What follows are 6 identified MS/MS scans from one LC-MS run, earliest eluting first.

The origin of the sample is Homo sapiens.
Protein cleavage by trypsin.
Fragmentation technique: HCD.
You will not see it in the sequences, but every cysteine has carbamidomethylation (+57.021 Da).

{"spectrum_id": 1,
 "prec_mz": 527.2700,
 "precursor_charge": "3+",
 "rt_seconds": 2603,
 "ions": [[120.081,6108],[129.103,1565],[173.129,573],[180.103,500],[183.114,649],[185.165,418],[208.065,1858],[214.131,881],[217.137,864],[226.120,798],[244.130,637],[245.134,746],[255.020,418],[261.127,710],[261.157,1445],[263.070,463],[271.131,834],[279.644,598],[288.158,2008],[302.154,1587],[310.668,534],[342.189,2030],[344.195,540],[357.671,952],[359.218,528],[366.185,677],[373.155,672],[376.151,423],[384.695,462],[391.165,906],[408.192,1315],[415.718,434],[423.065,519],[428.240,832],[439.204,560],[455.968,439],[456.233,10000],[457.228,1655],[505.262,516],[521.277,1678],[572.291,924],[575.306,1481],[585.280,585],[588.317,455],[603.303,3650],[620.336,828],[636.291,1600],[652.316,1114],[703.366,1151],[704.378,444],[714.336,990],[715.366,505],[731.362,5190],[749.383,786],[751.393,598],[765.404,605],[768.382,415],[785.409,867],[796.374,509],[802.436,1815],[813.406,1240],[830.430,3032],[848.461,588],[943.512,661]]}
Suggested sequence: RGQNFQVLMIMNK selected as M+1
Probability: 0.85
Lower-ranked matches: none
Labelled peaks: 456.233 is b4, 120.081 is imm. F, 731.362 is b6, 603.303 is b5, 830.430 is b7, 342.189 is b3, 802.436 is a7, 521.277 is precursor-17(3+), 302.154 is b5(2+), 129.103 is y1-18, 575.306 is a5, 261.157 is y2, 813.406 is b7-17, 703.366 is a6, 714.336 is b6-17, 357.671 is b6-17(2+), 214.131 is b2, 217.137 is int(LM-28), 428.240 is a4, 245.134 is int(LM), 366.185 is b6(2+), 943.512 is b8, 244.130 is y2-17, 439.204 is b4-17, 415.718 is b7(2+)

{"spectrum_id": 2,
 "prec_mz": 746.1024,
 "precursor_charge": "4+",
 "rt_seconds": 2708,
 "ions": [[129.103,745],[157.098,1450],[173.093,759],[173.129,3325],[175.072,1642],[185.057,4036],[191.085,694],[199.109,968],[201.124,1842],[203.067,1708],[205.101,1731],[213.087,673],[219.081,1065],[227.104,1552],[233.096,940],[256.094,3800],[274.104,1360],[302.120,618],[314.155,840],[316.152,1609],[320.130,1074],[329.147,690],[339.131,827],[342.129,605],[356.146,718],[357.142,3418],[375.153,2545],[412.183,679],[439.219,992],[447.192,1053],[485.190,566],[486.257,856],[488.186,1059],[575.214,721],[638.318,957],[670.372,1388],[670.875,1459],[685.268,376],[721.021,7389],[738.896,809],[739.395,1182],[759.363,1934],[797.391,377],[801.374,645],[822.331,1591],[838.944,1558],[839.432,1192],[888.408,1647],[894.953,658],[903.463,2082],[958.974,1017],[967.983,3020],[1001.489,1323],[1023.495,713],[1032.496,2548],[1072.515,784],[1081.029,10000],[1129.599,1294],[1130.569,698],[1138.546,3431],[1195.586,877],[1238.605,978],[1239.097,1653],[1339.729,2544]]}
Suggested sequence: DSATMSLDPEEEAEHPIKISYAQYEK
Probability: 0.99
Lower-ranked matches: none
Labelled peaks: 1081.029 is y18(2+), 721.021 is y18(3+), 185.057 is b2-18, 256.094 is b3-18, 1138.546 is y19(2+), 357.142 is b4-18, 173.129 is int(SL-28), 967.983 is y16(2+), 1032.496 is y17(2+), 375.153 is b4, 1339.729 is y11, 903.463 is y15(2+), 759.363 is y19(3+), 201.124 is int(SL), 205.101 is int(TM-28), 203.067 is b2, 1239.097 is y21(2+) 13C, 888.408 is y7, 175.072 is a2, 316.152 is int(SLD), 838.944 is y14(2+), 227.104 is int(PE), 670.875 is y11(2+) 13C, 670.372 is y11(2+), 274.104 is b3, 1001.489 is y8, 1129.599 is y9, 739.395 is y12(2+) 13C, 320.130 is int(TMS), 219.081 is int(MS), 488.186 is b5-18, 447.192 is int(MSLD), 958.974 is y16-18(2+), 439.219 is y3, 1238.605 is y21(2+), 199.109 is int(PE-28), 638.318 is y5, 233.096 is int(TM), 738.896 is y12(2+), 1072.515 is y18-17(2+), 173.093 is int(AT), 129.103 is y1-18, 575.214 is b6-18, 356.146 is int(PEE), 1023.495 is y17-18(2+), 191.085 is int(MS-28), 213.087 is int(DP), 894.953 is y15-17(2+), 801.374 is y6, 302.120 is int(TMS-18), 342.129 is int(DPE), 485.190 is int(PEEE), 685.268 is int(PEEEAE)

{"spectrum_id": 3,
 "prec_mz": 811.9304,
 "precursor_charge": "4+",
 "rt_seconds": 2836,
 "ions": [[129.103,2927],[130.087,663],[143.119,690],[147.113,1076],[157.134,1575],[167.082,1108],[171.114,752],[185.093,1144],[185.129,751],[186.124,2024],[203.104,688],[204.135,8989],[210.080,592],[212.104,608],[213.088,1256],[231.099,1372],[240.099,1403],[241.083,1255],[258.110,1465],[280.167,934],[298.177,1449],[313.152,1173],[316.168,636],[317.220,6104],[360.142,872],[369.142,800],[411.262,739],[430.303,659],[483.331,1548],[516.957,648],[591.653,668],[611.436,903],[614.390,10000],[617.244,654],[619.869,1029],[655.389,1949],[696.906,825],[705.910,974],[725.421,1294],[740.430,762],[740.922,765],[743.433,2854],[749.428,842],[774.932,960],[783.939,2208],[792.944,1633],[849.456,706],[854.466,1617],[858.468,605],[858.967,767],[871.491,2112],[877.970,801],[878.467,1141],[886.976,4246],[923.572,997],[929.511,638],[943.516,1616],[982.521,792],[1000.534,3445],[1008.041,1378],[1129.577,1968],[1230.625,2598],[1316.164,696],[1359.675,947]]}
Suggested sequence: ALGKLKPNTPFAATSSMGLETEEQEPSIIGK
Probability: 0.99
Lower-ranked matches: none
Labelled peaks: 614.390 is y6, 204.135 is y2, 317.220 is y3, 886.976 is b18(2+), 1000.534 is y9, 129.103 is y1-18, 743.433 is y7, 1230.625 is y11, 783.939 is b16-18(2+), 871.491 is y8, 186.124 is y2-18, 1129.577 is y10, 655.389 is b13(2+), 792.944 is b16(2+), 854.466 is y8-17, 943.516 is b19(2+), 157.134 is a2, 483.331 is b5, 258.110 is int(EQ), 298.177 is int(PSI), 240.099 is int(EQ-18), 1008.041 is b20(2+), 231.099 is int(ET), 725.421 is y7-18, 213.088 is int(ET-18), 313.152 is int(PNT), 185.093 is int(PS), 878.467 is b18-17(2+), 167.082 is int(PS-18), 147.113 is y1, 619.869 is b12(2+), 923.572 is b9, 705.910 is b14(2+), 1359.675 is y12, 280.167 is int(PSI-18), 360.142 is int(ETE), 749.428 is b15(2+), 696.906 is b14-18(2+), 877.970 is b18-18(2+), 982.521 is y9-18, 858.967 is b17(2+) 13C, 171.114 is int(LG), 185.129 is b2, 411.262 is int(PSII), 849.456 is b17-18(2+), 1316.164 is b25(2+), 143.119 is int(LG-28), 203.104 is int(ET-28), 591.653 is b18(3+), 130.087 is y1-17, 430.303 is y4, 316.168 is int(PFA), 212.104 is int(PN), 858.468 is b17(2+)

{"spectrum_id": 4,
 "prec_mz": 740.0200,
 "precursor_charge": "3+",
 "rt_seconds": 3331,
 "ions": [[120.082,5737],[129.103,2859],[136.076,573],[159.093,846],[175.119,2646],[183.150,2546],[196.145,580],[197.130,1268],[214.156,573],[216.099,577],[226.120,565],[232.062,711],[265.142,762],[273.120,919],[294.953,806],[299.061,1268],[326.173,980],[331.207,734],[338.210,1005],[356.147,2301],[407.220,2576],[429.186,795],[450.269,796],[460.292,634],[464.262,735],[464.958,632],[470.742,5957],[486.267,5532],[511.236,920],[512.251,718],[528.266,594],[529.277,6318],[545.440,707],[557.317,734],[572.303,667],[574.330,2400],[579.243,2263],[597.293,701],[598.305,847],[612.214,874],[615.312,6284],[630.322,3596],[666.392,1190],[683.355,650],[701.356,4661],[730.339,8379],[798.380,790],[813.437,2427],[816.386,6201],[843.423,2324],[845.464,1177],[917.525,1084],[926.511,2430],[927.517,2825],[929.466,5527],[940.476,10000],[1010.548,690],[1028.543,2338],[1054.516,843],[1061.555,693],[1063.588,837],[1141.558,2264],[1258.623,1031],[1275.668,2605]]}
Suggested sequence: (ac)-SDLGPSYGGWQVLDATPQER
Probability: 0.90
Lower-ranked matches: none
Labelled peaks: 529.277 is y4, 816.386 is y7, 929.466 is y8, 701.356 is y6, 630.322 is y5, 175.119 is y1, 1028.543 is y9, 159.093 is imm. W, 429.186 is int(GGWQ), 798.380 is y7-18, 265.142 is y4(2+), 512.251 is y4-17, 683.355 is y6-18, 136.076 is imm. Y

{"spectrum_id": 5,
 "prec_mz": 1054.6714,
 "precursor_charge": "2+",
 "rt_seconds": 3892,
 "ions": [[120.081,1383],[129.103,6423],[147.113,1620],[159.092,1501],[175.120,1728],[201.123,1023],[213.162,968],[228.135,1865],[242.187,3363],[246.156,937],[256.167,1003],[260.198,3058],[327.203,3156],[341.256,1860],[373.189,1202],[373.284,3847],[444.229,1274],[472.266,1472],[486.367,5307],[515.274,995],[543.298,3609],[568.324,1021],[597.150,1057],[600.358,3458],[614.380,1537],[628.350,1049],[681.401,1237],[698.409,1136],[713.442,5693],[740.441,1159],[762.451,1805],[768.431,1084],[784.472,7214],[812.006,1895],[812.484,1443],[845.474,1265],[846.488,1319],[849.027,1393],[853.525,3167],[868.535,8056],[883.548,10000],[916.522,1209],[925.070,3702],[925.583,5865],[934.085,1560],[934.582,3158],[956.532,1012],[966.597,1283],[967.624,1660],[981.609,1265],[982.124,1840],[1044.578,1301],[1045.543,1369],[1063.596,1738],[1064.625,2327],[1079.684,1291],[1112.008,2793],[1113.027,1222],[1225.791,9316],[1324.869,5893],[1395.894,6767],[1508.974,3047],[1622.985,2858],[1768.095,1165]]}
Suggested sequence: LKVAGMLAVGKEVNLVLLLK
Probability: 0.99
Lower-ranked matches: none
Labelled peaks: 883.548 is b9, 1225.791 is y11, 868.535 is b17(2+), 784.472 is b8, 1395.894 is y13, 129.103 is y1-18, 1324.869 is y12, 713.442 is b7, 486.367 is y4, 373.284 is y3, 925.070 is b18(2+), 600.358 is b6, 242.187 is b2, 934.582 is y18(2+) 13C, 327.203 is int(VNL), 260.198 is y2, 1508.974 is y14, 1622.985 is b16, 812.006 is y15-17(2+), 228.135 is int(NL), 341.256 is b3, 762.451 is b15(2+), 147.113 is y1, 934.085 is y18(2+), 849.027 is y16(2+), 981.609 is b19(2+), 373.189 is int(AGML), 1768.095 is y17, 213.162 is int(LV)

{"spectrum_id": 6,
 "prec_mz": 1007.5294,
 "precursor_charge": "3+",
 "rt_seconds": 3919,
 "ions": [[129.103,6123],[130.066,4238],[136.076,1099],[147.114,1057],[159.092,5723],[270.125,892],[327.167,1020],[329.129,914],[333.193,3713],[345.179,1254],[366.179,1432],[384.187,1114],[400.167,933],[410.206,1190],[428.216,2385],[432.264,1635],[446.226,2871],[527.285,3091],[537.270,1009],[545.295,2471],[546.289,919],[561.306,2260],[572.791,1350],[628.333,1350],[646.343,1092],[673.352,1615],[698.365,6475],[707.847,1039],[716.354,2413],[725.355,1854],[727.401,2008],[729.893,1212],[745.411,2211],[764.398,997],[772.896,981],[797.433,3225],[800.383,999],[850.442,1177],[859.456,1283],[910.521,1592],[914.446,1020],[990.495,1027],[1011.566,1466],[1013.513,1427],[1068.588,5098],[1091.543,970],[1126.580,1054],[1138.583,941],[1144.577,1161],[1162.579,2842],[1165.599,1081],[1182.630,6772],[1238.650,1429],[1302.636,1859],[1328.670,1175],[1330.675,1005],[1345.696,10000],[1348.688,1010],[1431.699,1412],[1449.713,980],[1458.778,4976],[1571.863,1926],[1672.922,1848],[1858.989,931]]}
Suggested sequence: DTKTVTVNMTAWTIIYNGTLVHEVWK
Probability: 0.99
Lower-ranked matches: none
Labelled peaks: 1345.696 is y11, 1182.630 is y10, 698.365 is y5, 129.103 is y1-18, 159.092 is imm. W, 1068.588 is y9, 1458.778 is y12, 333.193 is y2, 797.433 is y6, 527.285 is b5-18, 446.226 is b4, 1162.579 is b11, 545.295 is b5, 716.354 is b13-18(2+), 428.216 is b4-18, 561.306 is y4, 745.411 is b7, 727.401 is b7-18, 1571.863 is y13, 725.355 is b13(2+), 1672.922 is y14, 432.264 is y3, 673.352 is y11(2+), 910.521 is y7, 1011.566 is y8, 366.179 is int(VHE), 1238.650 is y21(2+), 1431.699 is b13-18, 572.791 is b11-18(2+), 628.333 is b6-18, 859.456 is b8, 345.179 is b3, 729.893 is y12(2+), 1328.670 is y11-17, 1144.577 is b11-18, 136.076 is imm. Y, 646.343 is b6, 1165.599 is y10-17, 147.114 is y1, 990.495 is b9, 327.167 is b3-18, 537.270 is b10-18(2+), 772.896 is b14-18(2+), 1449.713 is b13, 1091.543 is b10, 1138.583 is y19(2+), 1858.989 is y15